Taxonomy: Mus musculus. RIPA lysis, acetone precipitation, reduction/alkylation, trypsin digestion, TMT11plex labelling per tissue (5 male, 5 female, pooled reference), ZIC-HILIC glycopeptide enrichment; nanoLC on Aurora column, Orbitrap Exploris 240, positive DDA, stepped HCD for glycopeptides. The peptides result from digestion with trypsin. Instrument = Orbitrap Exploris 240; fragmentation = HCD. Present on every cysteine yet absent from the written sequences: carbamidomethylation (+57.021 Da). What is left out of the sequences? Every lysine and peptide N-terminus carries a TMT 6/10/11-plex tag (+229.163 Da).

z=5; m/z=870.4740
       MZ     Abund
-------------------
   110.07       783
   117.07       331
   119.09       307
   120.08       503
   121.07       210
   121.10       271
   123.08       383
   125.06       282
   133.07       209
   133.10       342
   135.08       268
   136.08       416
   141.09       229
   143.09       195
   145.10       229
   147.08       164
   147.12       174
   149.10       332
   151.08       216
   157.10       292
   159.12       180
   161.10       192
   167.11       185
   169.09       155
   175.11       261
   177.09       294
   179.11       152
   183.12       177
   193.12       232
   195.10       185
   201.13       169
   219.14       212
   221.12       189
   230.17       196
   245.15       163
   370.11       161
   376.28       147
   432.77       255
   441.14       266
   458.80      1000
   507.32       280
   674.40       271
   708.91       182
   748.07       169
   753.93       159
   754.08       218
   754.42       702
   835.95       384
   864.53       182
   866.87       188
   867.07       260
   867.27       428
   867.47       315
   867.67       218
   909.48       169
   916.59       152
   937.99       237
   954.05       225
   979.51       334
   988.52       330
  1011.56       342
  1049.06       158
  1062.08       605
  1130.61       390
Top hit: TLKN(deam)GTTTACYFGTIHTDSSLILAEITDKFGQR
Confidence in the match: very likely
Elemental formula: C184[13C]12H314N45[15N]3O60S
Calculated monoisotopic mass: 4347.3029 Da
Intensity explained: 52%
Backbone bonds with an ion: 13 of 32
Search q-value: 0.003
Measured neutral mass: 4347.334 Da
Order not fixed by the main ion series: T1-N4, G5-A9, S19-I22, L23-D28, K29-R33
Peak assignments: imm. H (110.07), imm. F (120.08), imm. Y (136.08), whole tag (230.17), y5 2+ (432.77), b4 2+ (458.80), b9 2+ (674.40), y11 2+ (753.93), y18 3+ (754.08), b10 2+ (754.42), b11 2+ (835.95), y5 (864.53), precursor-H2O 5+ (866.87), precursor-NH3 5+ (867.07), precursor-NH3 5+ iso1 (867.27), precursor-NH3 5+ iso2 (867.47), precursor-NH3 5+ iso3 (867.67), b12 2+ (909.48), b4 (916.59), b13 2+ (937.99), y15 2+ (954.05), b14-H2O 2+ (979.51), b14 2+ (988.52), y16 2+ (1011.56), y17 2+ (1062.08), y18 2+ (1130.61)